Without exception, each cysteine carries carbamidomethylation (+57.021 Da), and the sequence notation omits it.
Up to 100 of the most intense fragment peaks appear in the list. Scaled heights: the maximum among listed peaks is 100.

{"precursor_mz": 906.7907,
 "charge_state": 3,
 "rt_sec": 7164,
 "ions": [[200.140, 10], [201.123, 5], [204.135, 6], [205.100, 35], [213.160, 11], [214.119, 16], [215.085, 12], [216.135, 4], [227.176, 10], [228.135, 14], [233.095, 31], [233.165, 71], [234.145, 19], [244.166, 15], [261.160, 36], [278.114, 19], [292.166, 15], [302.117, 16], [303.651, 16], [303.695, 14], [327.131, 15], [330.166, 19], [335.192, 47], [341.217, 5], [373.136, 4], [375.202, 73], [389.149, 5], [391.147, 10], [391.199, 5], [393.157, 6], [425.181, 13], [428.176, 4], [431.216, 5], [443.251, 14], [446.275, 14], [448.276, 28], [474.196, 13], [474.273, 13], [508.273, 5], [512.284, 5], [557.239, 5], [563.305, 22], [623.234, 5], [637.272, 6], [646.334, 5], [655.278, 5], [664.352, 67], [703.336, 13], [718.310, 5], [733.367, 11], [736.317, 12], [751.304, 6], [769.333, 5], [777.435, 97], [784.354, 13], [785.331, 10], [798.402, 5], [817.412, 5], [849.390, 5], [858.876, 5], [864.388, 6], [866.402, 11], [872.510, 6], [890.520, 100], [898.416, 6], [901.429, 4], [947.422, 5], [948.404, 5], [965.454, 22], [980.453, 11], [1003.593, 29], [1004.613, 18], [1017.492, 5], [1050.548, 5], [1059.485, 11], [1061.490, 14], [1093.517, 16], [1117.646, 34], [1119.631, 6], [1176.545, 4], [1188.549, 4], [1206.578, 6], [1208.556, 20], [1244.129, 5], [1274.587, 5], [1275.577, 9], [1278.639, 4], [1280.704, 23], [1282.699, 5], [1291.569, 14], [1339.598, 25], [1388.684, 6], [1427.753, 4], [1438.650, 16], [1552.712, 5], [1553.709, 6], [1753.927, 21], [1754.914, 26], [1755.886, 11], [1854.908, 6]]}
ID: MTSSSEIKTPNDFYNLLLTDITSK - high
Chemical formula: C119H192N28O42S | Calculated monoisotopic mass: 2717.3470 Da | Bonds covered: 16 of 23 | Protein: UDP-N-acetylglucosamine--N-acetylmuramyl-(pentapeptide) pyrophosphoryl-undecaprenol N-acetylglucosamine transferase (murG, Q8DVE2) | Species: Streptococcus mutans | Measured neutral mass: 2717.350 Da | Residues the ladder does not order: M1-T2, S3-E6, K8-T9, P10-N11, S23-K24
Assignments: NL-28 internal = 200.140; a2 = 205.100; b2-18 = 215.085; y2-18 = 216.135; LL internal = 227.176; NL internal = 228.135; b2 = 233.095; y2 = 234.145; YN internal = 278.114; b3-18 = 302.117; PND internal = 327.131; SEI internal = 330.166; y3 = 335.192; NLL internal = 341.217; b4-18 = 389.149; SSSE internal = 391.147; YNL internal = 391.199; FYN internal = 425.181; TPND internal = 428.176; TDIT internal = 431.216; LLTD internal = 443.251; y4 = 448.276; PNDF internal = 474.196; y5 = 563.305; b6 = 623.234; y6-18 = 646.334; y6 = 664.352; b7-18 = 718.310; b7 = 736.317; PNDFYN internal = 751.304; y7 = 777.435; b15-18^2+ = 849.390; y8-18 = 872.510; y8 = 890.520; b9 = 965.454; y9 = 1003.593; y10 = 1117.646; b11 = 1176.545; y11 = 1280.704; b12 = 1291.569; y12 = 1427.753; b13 = 1438.650

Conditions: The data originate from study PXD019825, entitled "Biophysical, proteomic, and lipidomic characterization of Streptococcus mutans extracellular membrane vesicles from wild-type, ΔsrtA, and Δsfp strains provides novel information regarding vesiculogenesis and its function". Source organism: Streptococcus mutans serotype C. Sample details: material: cytoplasmic membrane; medium: Terleckyj defined medium; genotype: wild type. The sample was digested using trypsin. The experiment used Q Exactive HF as its mass spectrometer.